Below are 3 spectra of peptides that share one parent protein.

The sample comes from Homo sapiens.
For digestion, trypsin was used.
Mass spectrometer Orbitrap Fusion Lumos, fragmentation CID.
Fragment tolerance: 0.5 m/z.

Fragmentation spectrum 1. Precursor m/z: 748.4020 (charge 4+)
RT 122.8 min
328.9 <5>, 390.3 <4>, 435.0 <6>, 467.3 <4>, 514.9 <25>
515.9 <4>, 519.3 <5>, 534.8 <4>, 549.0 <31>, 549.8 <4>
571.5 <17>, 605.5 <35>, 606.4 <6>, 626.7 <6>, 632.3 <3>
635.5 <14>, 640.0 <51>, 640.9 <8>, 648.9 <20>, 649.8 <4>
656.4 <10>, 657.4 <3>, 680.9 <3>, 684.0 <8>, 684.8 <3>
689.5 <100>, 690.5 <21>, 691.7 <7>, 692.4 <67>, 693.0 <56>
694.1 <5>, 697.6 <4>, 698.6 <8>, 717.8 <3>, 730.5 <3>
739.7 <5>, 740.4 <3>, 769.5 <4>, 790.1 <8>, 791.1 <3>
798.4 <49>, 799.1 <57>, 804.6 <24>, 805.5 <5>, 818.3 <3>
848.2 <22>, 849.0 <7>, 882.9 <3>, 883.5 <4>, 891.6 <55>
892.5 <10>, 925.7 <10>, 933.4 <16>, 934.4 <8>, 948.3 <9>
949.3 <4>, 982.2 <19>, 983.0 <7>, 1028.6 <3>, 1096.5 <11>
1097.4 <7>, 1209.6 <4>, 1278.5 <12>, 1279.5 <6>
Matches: {"[+229.1629]-MPC[+57.0215]AEDYLSVVLNQLC[+57.0215]VLHE[+14.0157]K[+229.1629]": 0.90}
Fragment assignments: 328.9 -> y3++, 435.0 -> y5++, 514.9 -> y6++, 519.3 -> y2, 549.0 -> b7++, 571.5 -> y7++, 605.5 -> b8++, 635.5 -> y8++, 648.9 -> b9++, 656.4 -> y3, 657.4 -> y3 isotope, 689.5 -> b4 or b10-H2O++, 692.4 -> y9++, 698.6 -> b10++, 769.5 -> y4, 798.4 -> y11++, 804.6 -> b12++, 818.3 -> b5, 848.2 -> y12++, 891.6 -> y13++, 925.7 -> b14++, 933.4 -> b6, 934.4 -> b6 isotope, 948.3 -> y14++, 982.2 -> b15++, 1028.6 -> y6, 1096.5 -> b7, 1097.4 -> b7 isotope, 1209.6 -> b8, 1278.5 -> b9-H2O, 1279.5 -> b9-H2O isotope

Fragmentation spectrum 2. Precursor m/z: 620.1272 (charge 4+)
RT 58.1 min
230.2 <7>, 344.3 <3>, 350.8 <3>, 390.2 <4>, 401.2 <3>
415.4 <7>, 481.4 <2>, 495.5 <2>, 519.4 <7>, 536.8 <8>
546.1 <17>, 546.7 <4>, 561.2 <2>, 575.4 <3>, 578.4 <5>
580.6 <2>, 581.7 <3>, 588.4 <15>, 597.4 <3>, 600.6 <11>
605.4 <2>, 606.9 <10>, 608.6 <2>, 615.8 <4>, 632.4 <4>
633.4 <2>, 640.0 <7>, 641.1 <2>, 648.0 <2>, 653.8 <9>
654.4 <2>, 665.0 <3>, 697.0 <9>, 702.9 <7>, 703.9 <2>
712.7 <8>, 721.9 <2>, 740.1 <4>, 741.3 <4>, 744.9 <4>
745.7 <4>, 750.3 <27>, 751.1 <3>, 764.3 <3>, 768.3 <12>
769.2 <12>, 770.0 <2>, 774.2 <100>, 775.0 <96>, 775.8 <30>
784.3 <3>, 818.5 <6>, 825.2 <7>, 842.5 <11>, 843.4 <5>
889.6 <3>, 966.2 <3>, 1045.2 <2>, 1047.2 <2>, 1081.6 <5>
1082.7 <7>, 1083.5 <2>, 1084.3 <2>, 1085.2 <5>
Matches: {"[+229.1629]-LK[+229.1629]EC[+57.0215]C[+57.0215]EK[+229.1629]PLLE[+14.0157]K[+229.1629]": 0.90}
Fragment assignments: 350.8 -> b2++, 415.4 -> b3++, 519.4 -> y2, 546.1 -> b7+++, 575.4 -> b5++, 600.6 -> y6++, 632.4 -> y3, 633.4 -> y3 isotope, 640.0 -> b6++, 653.8 -> b10+++, 665.0 -> y7++, 712.7 -> y11+++, 744.9 -> y8++, 818.5 -> b7++, 825.2 -> y9++, 842.5 -> y5, 843.4 -> y5 isotope, 889.6 -> y10++

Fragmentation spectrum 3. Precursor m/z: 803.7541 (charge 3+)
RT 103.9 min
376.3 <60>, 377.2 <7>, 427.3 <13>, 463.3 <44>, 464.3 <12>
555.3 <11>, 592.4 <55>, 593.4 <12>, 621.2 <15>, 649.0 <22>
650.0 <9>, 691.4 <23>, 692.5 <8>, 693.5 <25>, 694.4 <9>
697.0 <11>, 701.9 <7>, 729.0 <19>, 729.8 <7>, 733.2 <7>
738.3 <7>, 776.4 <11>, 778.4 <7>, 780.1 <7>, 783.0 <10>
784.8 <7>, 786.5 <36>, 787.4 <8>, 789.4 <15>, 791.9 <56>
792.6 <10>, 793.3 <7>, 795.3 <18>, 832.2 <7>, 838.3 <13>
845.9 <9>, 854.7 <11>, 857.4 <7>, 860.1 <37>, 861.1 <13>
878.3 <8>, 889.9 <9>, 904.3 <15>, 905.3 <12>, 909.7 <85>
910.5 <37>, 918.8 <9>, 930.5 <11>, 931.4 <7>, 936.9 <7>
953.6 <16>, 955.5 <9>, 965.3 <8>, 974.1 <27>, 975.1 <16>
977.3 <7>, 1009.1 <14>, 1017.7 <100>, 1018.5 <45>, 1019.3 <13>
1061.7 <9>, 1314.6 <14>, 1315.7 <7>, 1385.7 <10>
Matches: {"[+229.1629]-DEM[+15.9949]PADLPSLAADFVESK[+229.1629]": 0.95}
Fragment assignments: 376.3 -> y1, 377.2 -> y1 isotope, 463.3 -> y2, 464.3 -> y2 isotope, 592.4 -> y3, 621.2 -> b3, 691.4 -> y4, 692.5 -> y4 isotope, 693.5 -> b11++, 697.0 -> y11++, 729.0 -> b12++, 786.5 -> b13++, 789.4 -> b5, 838.3 -> y5, 860.1 -> b14++, 904.3 -> b6, 909.7 -> b15++, 953.6 -> y6, 974.1 -> b16++, 1017.7 -> b17++, 1314.6 -> b10, 1315.7 -> b10 isotope, 1385.7 -> b11

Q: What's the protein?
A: Albumin (ALB, P02768).

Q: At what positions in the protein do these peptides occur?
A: LKECCEKPLLEK (299-310), DEMPADLPSLAADFVESK (320-337), MPCAEDYLSVVLNQLCVLHEK (470-490).

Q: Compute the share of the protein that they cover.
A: Of the 609 residues in the protein, the peptides cover 51, or 8%.